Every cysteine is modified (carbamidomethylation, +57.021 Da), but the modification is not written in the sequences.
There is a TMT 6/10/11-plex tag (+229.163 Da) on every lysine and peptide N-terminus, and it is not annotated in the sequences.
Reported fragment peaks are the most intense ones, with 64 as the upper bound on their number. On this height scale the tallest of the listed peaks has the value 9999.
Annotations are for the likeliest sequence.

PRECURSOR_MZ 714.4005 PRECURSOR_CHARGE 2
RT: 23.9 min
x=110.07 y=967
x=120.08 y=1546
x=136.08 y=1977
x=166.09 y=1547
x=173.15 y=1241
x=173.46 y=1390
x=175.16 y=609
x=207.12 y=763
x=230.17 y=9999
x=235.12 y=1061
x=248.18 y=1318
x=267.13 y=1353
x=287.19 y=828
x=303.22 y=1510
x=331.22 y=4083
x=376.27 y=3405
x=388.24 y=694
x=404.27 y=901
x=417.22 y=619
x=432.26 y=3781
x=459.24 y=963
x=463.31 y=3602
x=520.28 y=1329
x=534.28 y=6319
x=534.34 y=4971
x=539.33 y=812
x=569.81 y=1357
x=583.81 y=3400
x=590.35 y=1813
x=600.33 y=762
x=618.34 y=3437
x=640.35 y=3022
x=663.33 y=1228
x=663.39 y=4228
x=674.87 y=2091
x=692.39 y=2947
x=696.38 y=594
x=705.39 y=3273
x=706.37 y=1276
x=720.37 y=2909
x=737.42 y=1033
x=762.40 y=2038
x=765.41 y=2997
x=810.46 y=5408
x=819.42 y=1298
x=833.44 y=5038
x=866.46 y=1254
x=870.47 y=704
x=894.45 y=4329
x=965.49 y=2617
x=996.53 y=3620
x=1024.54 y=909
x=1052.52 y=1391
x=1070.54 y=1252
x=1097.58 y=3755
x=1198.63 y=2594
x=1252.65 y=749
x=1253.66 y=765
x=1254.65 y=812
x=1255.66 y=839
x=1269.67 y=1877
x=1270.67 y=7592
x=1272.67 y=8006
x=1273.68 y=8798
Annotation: y(1) +K at 376.27 | y(2) +S at 463.31 | y(3) +A at 534.34 | y(4) +E at 663.39 | y(5) +F at 810.46 | y(6) +W at 996.53 | y(7) +T at 1097.58 | b(1) +T at 331.22 | b(2) +T at 432.26 | b(3) +W at 618.34 | b(4) +F at 765.41 | b(5) +E at 894.45 | b(6) +A at 965.49 | b(7) +S at 1052.52 | b(3)-H2O at 600.33 | a(1) at 303.22 | a(2) at 404.27 | a(3) at 590.35 | a(4) at 737.42 | a(5) at 866.46 | prec-H2O 2+ at 705.39 | imm(F) at 120.08 | tag ion at 230.17
Rank 1: TTWFEASK
Probability: 99%
Modified residues: only the fixed ones
Calculated mass: 1426.7862 Da
Mass error: +0.2 ppm
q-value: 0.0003
From protein: Serine hydrolase-like protein (CTHT_0028350, G0S7J3)
Organism: Chaetomium thermophilum
Measured neutral mass: 1426.786 Da

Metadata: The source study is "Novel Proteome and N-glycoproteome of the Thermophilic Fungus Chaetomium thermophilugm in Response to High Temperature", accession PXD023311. The specimen is from Thermochaetoides thermophila. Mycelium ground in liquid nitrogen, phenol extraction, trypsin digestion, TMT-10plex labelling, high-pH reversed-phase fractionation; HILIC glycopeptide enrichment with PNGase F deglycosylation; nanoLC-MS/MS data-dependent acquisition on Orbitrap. Sample details: strain: CGMCC 3.17990; material: mycelium; medium: CCM medium; time: 3 days growth; temperature: 30, 50 and 55 °C mixed in one TMT set; fraction: 13. The protein sample was treated with trypsin for digestion. Peptides were fragmented with HCD and the spectra were recorded on Q Exactive Plus.